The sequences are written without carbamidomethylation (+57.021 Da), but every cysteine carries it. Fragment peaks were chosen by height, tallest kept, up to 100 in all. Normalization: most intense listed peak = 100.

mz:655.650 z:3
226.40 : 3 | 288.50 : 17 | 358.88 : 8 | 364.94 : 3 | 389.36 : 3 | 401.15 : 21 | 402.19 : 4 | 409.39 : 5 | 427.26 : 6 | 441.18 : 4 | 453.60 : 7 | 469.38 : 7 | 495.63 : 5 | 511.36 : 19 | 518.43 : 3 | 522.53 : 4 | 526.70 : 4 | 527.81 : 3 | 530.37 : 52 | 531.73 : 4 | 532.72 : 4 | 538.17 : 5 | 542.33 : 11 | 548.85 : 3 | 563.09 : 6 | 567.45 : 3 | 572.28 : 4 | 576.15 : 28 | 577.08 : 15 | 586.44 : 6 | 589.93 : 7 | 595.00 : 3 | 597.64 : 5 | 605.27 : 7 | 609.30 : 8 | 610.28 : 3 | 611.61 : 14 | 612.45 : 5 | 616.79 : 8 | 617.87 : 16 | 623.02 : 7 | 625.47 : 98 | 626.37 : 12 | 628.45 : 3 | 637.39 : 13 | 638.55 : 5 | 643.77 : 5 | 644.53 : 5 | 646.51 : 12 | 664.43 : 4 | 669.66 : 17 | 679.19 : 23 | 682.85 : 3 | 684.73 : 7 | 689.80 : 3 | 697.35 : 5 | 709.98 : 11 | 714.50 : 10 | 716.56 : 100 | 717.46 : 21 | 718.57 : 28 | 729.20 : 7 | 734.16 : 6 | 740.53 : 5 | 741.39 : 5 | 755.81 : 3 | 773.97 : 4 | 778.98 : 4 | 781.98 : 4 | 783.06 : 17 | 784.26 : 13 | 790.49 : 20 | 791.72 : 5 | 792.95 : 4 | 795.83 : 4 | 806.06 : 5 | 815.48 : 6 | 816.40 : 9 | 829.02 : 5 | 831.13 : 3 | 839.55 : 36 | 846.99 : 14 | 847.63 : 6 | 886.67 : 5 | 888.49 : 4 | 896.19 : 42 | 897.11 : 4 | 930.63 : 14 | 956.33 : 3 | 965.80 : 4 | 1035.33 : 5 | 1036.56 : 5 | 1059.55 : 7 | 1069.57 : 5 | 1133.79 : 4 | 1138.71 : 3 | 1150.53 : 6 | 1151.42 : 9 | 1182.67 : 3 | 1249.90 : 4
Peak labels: y2 (288.50), y3 (401.15), y3 13C (402.19), b3 (409.39), b9-H3PO4²⁺ (469.38), b5-H3PO4 (511.36), y4 or y8²⁺ (530.37), b10²⁺ (576.15), y9²⁺ (595.00), b5 (609.30), b5 13C (610.28), b11²⁺ (625.47), b12-H3PO4²⁺ (669.66), y11²⁺ (679.19), y12²⁺ (714.50), y5 (716.56), y5 13C (717.46), b12²⁺ (718.57), b13-H3PO4²⁺ (734.16), b13²⁺ (783.06), b14-H3PO4²⁺ (790.49), y6 (815.48), b14²⁺ (839.55), b15-H3PO4²⁺ (846.99), b15²⁺ (896.19), y7 (930.63), y8 (1059.55), b10 (1150.53)
Plausible peptides:
1. S(+79.97)KLEAPAEEDVWEILR	99%
Modified residues: phosphorylation on S1; Formula: C84H134N21O31P; Calculated mass: 1963.9292 Da; Explained intensity: 60%; Bond coverage: 12 of 15; Taxon: Mus musculus; Measured neutral mass: 1963.928 Da

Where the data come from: Biological source: Mus musculus. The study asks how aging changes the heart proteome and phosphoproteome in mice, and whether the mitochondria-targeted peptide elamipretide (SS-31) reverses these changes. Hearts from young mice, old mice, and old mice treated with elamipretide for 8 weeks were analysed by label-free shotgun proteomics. Cleavage enzyme: trypsin. Which fragmentation method? CID. Expect fragment mass errors of up to 0.5 m/z.